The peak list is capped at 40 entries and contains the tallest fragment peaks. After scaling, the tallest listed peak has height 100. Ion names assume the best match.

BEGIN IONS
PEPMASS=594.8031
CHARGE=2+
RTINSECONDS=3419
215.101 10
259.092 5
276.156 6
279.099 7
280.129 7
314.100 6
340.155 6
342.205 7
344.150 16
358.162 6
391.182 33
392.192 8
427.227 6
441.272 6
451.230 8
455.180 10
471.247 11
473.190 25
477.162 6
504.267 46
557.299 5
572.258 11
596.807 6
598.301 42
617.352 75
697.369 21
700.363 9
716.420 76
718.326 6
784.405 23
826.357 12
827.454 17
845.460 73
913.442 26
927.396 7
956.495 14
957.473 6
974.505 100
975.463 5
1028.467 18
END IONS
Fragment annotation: nothing assigned
Candidate peptides: no confident match

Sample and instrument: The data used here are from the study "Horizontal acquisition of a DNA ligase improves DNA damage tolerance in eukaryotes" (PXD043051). The sample was taken from Adineta vaga. Experimental condition: material: whole animal soluble protein extract. The digesting enzyme was trypsin. What were the spectra measured on? timsTOF Pro.